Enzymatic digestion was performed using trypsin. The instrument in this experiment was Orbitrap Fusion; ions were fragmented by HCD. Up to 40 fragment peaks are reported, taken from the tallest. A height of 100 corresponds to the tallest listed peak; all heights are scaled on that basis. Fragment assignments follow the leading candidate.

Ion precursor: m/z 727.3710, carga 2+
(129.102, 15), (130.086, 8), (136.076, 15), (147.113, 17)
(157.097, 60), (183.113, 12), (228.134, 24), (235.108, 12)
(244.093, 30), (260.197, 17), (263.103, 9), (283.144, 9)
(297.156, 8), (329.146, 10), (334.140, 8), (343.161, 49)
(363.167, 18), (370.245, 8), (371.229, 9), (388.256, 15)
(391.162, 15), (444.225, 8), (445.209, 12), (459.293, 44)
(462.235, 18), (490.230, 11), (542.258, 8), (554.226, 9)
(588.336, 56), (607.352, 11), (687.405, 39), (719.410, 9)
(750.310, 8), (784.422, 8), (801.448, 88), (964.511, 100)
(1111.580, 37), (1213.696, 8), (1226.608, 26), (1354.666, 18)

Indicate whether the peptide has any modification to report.
No, none.

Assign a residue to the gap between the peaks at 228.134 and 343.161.
Spacing 115.027 -> aspartate (D), residue mass 115.027.

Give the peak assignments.
y1	147.113
y2	260.197
y3	388.256
y4	459.293
y5	588.336
y6	687.405
y7	801.448
y8	964.511
y9	1111.580
y10	1226.608
y12	1354.666
b2	157.097
b3	228.134
b4	343.161
b5	490.230
y1-NH3	130.086
y3-H2O	370.245
y3-NH3	371.229
y7-NH3	784.422
b7-NH3	750.310
a2	129.102
a5	462.235
internal-DF-CO	235.108
internal-GAD	244.093
internal-DF	263.103
internal-EAQ	329.146
internal-ADF	334.140
internal-GADF	391.162
imm Y	136.076

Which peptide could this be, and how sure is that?
1. VGADFYNVEAQIK 99%

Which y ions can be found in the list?
y1, y2, y3, y4, y5, y6, y7, y8, y9, y10 and y12.

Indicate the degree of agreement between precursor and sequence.
That is an error of +1.8 ppm, since the calculated m/z is 727.3697.